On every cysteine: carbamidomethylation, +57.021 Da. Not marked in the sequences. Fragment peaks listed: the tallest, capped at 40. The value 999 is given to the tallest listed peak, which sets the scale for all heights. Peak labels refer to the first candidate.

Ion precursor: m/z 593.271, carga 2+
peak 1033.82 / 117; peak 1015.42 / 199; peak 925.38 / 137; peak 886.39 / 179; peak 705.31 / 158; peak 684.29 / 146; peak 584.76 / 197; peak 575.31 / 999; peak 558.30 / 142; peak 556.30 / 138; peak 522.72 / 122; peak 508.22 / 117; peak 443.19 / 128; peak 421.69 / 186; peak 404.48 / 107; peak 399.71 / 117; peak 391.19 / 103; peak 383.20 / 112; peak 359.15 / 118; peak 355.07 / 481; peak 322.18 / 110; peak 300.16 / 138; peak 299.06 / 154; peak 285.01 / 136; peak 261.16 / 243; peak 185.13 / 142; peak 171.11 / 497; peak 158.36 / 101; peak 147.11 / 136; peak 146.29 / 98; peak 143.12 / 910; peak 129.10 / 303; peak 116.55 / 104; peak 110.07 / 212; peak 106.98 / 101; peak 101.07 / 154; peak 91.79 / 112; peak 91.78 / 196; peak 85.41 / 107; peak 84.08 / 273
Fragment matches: 147.11 y1, 261.16 y2, 684.29 y6, 886.39 y8, 1015.42 y9, 508.22 y9++, 171.11 b2, 300.16 b3, 925.38 b9, 129.10 y1-H2O, 383.20 b4-H2O, 143.12 a2, 584.76 parent-NH3++, 84.08 imm K-NH3, 101.07 imm Q
Match: AVETTAQSDNK with a sodium ion in place of a proton (+21.982 Da); the site is not settled
P(correct): 90%
Protein match: V-type proton ATPase catalytic subunit A (Atp6v1a, P50516)
Neutral mass: 1184.527 Da

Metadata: The material is from Mus musculus. Recorded for this sample: material: retina; genotype: wild type; health: healthy; time: postnatal day 38; setting: dark rearing to postnatal day 28, then cyclic light rearing for 9 days; sex: female. The protease used was trypsin. Fragmentation by HCD; spectra measured on Q Exactive.